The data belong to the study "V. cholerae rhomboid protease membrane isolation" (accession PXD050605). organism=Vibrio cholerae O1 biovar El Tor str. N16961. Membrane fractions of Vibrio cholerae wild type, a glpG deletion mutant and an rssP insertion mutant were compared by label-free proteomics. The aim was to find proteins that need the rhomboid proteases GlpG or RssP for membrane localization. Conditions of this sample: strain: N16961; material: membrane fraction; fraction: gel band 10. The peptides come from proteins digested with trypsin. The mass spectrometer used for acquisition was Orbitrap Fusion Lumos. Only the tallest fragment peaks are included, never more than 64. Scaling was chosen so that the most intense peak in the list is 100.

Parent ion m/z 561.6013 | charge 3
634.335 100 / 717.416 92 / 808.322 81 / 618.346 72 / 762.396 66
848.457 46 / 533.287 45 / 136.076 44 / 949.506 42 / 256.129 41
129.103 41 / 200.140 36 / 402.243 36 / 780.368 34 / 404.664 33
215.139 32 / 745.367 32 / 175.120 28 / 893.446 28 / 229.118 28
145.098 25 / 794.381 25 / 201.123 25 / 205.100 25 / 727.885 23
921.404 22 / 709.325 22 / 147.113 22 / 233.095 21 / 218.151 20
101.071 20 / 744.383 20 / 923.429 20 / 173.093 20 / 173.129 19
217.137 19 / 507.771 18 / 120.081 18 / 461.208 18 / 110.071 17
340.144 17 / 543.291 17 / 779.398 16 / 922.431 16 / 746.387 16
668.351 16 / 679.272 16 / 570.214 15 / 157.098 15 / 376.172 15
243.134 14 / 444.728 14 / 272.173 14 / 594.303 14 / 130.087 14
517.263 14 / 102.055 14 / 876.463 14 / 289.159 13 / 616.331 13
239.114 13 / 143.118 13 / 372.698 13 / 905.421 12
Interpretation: THHSTDEIQTMINR 99%
PTMs: none; Chemical formula: C68H111N23O25S; Backbone bonds with an ion: 10 of 13; From protein: Methyl-accepting chemotaxis protein (VC_1248, Q9KSK8); Residues: 415-428; Neutral mass: 1681.782 Da; Order not fixed by the main ion series: T1-H2, S4-D6
Interpreted peaks: 101.07 = imm(Q), 102.06 = imm(E), 110.07 = imm(H), 175.12 = y1, 239.11 = b2, 289.16 = y2, 340.14 = b6^2, 372.70 = y6-H2O^2, 376.17 = b3, 402.24 = y3, 404.66 = b7^2, 461.21 = b8^2, 533.29 = y4, 616.33 = y5-H2O, 634.34 = y5, 679.27 = b6, 744.38 = y6-H2O, 745.37 = y6-NH3, 762.40 = y6, 808.32 = b7, 921.40 = b8